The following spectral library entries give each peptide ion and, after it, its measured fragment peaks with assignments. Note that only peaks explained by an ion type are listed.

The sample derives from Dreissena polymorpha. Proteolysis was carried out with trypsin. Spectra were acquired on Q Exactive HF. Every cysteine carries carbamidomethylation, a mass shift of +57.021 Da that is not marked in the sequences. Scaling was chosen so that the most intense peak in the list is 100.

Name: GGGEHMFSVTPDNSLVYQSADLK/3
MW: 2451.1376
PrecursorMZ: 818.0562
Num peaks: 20
213.087 40 int PD
260.197 47 y2
292.129 14 int YQ
327.131 33 int PDN
375.225 14 y3
414.163 28 int PDNS
438.174 15 b5
533.293 50 y5
569.215 36 b6
661.360 16 y6
716.286 43 b7
785.300 18 b8-H2O
803.315 10 b8
824.416 100 y7
884.372 36 b9-H2O
902.387 41 b9
923.490 74 y8
985.420 45 b10-H2O
1003.429 52 b10
1036.566 11 y9
Probability correct: 99%

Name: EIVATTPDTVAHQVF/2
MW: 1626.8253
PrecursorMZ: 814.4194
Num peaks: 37
120.081 19 imm F
166.086 5 y1
171.113 19 int VA
173.092 9 int AT
185.092 17 int PD-CO
199.108 4 int TP
209.104 4 int AH
213.087 4 int PD
213.160 4 int IV
215.139 100 a2
225.123 13 b2-H2O
228.134 8 int QV
243.134 79 b2
254.149 15 int VAT-H2O
266.125 20 int HQ
272.161 4 int VAT
296.124 5 int TPD-H2O
314.133 9 int TPD
324.191 41 b3-H2O
337.161 12 int AHQ
342.203 33 b3
365.191 10 int HQV
393.210 4 y3
413.241 8 b4
436.229 12 int VAHQ
484.239 10 int PDTVA
507.255 5 y9^2
530.272 28 y4
597.324 4 b6-H2O
601.312 15 y5
621.299 15 int PDTVAH
801.424 10 y7
996.488 4 y9-NH3
1013.506 44 y9
1114.539 15 y10
1215.598 12 y11
1286.629 14 y12
Probability correct: 99%